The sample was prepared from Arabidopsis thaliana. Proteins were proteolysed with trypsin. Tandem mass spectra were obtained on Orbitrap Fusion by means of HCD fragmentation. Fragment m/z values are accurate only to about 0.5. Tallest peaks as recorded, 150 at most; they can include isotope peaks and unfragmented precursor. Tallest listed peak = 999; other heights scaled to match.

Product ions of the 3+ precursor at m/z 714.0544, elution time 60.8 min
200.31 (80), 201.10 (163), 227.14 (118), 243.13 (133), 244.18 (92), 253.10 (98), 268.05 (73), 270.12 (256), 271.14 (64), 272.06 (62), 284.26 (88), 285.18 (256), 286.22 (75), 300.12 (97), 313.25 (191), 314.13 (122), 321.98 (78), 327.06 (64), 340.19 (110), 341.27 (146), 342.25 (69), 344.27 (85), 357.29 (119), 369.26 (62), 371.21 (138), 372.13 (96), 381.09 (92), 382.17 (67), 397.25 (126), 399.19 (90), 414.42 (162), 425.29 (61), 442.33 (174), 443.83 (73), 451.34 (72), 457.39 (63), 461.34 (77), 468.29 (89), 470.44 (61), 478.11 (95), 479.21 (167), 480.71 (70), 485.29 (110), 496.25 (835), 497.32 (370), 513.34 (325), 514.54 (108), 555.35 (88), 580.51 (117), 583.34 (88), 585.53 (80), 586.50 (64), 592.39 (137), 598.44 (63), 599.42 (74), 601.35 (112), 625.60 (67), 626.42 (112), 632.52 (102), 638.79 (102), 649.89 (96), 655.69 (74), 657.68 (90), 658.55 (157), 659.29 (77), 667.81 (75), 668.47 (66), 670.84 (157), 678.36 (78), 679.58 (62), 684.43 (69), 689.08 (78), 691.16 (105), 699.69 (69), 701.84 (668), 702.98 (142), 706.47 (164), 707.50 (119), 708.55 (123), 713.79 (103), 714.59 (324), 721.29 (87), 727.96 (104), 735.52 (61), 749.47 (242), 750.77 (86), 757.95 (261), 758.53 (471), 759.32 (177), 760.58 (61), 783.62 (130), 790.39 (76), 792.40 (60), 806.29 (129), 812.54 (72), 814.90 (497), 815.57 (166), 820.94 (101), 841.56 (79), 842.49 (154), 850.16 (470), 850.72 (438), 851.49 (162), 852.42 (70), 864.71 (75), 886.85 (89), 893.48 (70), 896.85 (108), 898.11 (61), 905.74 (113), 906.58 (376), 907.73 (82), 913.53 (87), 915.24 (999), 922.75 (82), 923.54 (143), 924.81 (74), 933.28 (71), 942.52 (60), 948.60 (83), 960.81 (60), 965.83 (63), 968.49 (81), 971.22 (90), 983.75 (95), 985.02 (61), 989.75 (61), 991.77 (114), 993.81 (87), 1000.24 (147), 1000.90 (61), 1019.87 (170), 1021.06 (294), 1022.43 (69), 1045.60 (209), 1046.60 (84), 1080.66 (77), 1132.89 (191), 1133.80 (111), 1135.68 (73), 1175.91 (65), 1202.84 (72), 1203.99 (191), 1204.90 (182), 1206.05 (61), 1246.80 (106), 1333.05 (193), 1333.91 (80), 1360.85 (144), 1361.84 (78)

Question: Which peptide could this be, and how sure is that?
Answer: AAGLEAIISIRPGNAPLPENH
Confidence: 0.99

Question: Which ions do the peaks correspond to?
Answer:
mz,ion
253.10,y2-NH3
270.12,y2
313.25,b4
399.19,y3
442.33,b5
470.44,b10^2
479.21,y4-NH3
485.29,a6
496.25,y4
497.32,y4 isotope
513.34,b6
514.54,b6 isotope
598.44,a7
601.35,y11^2
625.60,b13^2
626.42,b7
701.84,y13^2
706.47,y6
814.90,y15^2
850.16,y16^2
948.60,y9
971.22,y18^2
1045.60,y10
1046.60,y10 isotope

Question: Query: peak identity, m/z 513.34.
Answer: The peak at m/z 513.34 is the ion b6, which here means the first 6 residues (AAGLEA), charge 1+.

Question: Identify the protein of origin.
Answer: Probable bifunctional methylthioribulose-1-phosphate dehydratase/enolase-phosphatase E1 (At5g53850, Q9FN41), residues 476 to 496; number of other genes with the same peptide: 3.